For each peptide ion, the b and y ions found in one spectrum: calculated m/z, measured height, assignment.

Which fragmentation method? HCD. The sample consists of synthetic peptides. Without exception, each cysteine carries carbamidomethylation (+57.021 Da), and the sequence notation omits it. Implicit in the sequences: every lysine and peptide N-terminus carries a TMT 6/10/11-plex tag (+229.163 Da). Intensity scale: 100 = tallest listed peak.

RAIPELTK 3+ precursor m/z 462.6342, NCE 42
193.639 46 b1^2+
229.158 31 b2^2+
285.700 18 b3^2+
334.226 22 b4^2+
376.276 62 y1
386.271 25 b1
398.748 46 b5^2+
408.755 4 y5^2+
455.290 11 b6^2+
457.308 23 b2
477.323 100 y2
505.813 7 b7^2+
570.393 20 b3
590.407 46 y3
719.450 20 y4
796.488 27 b5
816.503 21 y5
909.572 3 b6

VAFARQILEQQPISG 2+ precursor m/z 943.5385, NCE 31
163.071 2 y2
276.155 2 y3
329.239 11 b1
373.208 32 y4
400.276 6 b2
501.267 3 y5
508.316 2 b7^2+
547.344 3 b3
564.858 4 b8^2+
618.381 2 b4
629.379 11 b9^2+
693.409 20 b10^2+
757.438 100 b11^2+
774.482 2 b5
805.964 18 b12^2+
862.506 38 b13^2+
902.541 2 b6
906.022 15 b14^2+
1015.625 4 b7
1128.709 5 b8
1257.752 8 b9
1268.696 1 y11
1339.733 2 y12
1385.810 8 b10
1513.869 18 b11
1557.838 4 y14

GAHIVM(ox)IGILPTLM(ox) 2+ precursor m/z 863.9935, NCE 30
166.053 15 y1
279.137 31 y2
358.229 2 b2
380.185 4 y3
477.238 100 y4
484.283 12 b7^2+
495.288 11 b3
512.794 65 b8^2+
569.336 36 b9^2+
590.322 13 y5
608.372 15 b4
625.878 16 b10^2+
707.440 15 b5
724.928 1 b12^2+
854.476 8 b6
967.560 8 b7
1024.581 8 b8
1137.665 22 b9
1250.749 27 b10